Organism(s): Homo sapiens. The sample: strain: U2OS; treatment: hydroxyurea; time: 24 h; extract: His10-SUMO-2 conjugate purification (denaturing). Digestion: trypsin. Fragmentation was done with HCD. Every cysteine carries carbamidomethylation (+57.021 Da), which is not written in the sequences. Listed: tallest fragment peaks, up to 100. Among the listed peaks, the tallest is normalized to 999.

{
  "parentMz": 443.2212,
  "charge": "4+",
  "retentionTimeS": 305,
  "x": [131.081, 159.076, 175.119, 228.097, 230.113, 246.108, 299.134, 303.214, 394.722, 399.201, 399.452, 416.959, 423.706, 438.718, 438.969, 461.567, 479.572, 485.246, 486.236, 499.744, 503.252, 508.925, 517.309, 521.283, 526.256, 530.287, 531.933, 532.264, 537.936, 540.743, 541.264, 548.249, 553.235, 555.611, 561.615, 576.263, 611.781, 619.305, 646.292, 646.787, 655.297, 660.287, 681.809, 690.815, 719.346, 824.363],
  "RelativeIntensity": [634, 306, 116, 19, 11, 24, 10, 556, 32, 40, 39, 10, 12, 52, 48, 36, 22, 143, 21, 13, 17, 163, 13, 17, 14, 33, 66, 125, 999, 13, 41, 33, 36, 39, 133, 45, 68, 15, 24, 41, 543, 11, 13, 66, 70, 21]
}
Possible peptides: {"SASAAAHDRDRDVDKR": "99%"}
Mods: none; Molecular formula: C69H116N28O27; Share of listed intensity explained: 70%; Bond coverage: 10 of 15; From protein: Autism susceptibility gene 2 protein (AUTS2, Q8WXX7); Location: 818-833; Taxon: Homo sapiens; Observed mass: 1768.856 Da
Peaks accounted for:
y1 175.119
y2 303.214
y4 517.309
y6++ 394.722
y8++ 530.287
y11+++ 461.567
y12+++ 485.246
y13+++ 508.925
y14+++ 537.936
y15+++ 561.615
b2 159.076
b3 246.108
y8-H2O++ 521.283
b3-H2O 228.097
b4-H2O 299.134
a2 131.081
p-H2O++++ 438.718
p-NH3++++ 438.969
int ASA 230.113